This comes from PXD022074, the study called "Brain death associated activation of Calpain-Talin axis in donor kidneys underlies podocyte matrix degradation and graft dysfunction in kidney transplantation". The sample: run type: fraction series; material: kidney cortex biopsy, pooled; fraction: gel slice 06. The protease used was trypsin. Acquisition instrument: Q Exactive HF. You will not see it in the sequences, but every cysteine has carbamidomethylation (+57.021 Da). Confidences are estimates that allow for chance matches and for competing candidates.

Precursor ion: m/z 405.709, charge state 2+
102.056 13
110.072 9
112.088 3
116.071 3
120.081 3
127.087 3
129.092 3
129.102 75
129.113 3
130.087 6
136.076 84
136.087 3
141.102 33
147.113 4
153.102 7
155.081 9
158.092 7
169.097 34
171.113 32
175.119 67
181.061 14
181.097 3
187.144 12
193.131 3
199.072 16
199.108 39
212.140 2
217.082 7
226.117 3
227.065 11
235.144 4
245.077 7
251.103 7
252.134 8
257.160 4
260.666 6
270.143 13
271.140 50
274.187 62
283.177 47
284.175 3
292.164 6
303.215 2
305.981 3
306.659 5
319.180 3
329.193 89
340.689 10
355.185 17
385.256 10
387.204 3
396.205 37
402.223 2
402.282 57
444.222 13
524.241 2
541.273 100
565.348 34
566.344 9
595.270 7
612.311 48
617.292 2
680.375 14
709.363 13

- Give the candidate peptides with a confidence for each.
  TPAPDGPR
Estimated confidence: 99%
Runners-up: none close

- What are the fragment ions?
  * 112.088 = imm R-17
* 127.087 = internal GP-28
* 129.113 = imm R
* 141.102 = internal PA-28
* 155.081 = internal GP
* 158.092 = y1-17
* 169.097 = internal PA
* 171.113 = a2
* 175.119 = y1
* 181.097 = b2-18
* 199.108 = b2
* 252.134 = b3-18
* 270.143 = b3
* 271.140 = y5^2
* 306.659 = y6^2
* 329.193 = y3
* 355.185 = y7^2
* 444.222 = y4
* 541.273 = y5
* 612.311 = y6
* 709.363 = y7